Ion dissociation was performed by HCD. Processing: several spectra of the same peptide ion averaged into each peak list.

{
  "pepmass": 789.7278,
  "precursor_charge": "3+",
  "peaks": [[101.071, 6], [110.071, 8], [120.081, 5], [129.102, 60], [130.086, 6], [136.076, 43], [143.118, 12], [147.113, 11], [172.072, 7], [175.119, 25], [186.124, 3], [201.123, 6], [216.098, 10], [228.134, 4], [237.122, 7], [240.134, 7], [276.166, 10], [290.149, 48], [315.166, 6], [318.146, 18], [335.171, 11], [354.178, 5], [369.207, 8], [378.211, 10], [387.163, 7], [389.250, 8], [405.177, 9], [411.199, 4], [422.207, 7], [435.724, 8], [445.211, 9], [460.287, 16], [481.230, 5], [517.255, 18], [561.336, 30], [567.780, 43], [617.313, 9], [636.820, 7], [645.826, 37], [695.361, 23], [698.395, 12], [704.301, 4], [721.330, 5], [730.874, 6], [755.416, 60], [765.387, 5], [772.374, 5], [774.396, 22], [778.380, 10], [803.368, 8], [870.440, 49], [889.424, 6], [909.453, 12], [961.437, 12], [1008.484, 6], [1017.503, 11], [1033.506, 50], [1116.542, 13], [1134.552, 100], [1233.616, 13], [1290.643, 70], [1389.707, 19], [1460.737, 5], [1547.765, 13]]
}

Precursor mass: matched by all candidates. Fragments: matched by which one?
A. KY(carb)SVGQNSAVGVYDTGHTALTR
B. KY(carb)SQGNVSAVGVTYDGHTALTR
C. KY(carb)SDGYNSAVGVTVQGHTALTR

Candidate B, KY(carb)SQGNVSAVGVTYDGHTALTR.

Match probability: 0.99
Interpreted peaks: y1 (175.119), y2 (276.166), y3 (389.250), y4 (460.287), y5 (561.336), y6 (698.395), y7 (755.416), y7++ (378.211), y8 (870.440), y8++ (435.724), y9 (1033.506), y9++ (517.255), y12 (1290.643), y12++ (645.826), y13 (1389.707), y13++ (695.361), y14 (1460.737), y14++ (730.874), y15 (1547.765), y15++ (774.396), y18++ (909.453), b2 (335.171), b3 (422.207), b6 (721.330), b11 (1134.552), b11++ (567.780), b12 (1233.616), b12++ (617.313), y3-H2O++ (186.124), y7-H2O++ (369.207), y12-H2O++ (636.820), y15-H2O++ (765.387), y20-NH3++ (1008.484), b2-NH3 (318.146), b3-NH3 (405.177), b6-NH3 (704.301), b7-NH3 (803.368), b8-H2O (889.424), b8-H2O++ (445.211), b9-NH3 (961.437), b11-H2O (1116.542), internal GN (172.072), internal VT (201.123), internal SQ (216.098), internal AVG (228.134), internal SAVG (315.166), internal SQGN (387.163), imm Q (101.071), imm H (110.071), imm Y (136.076)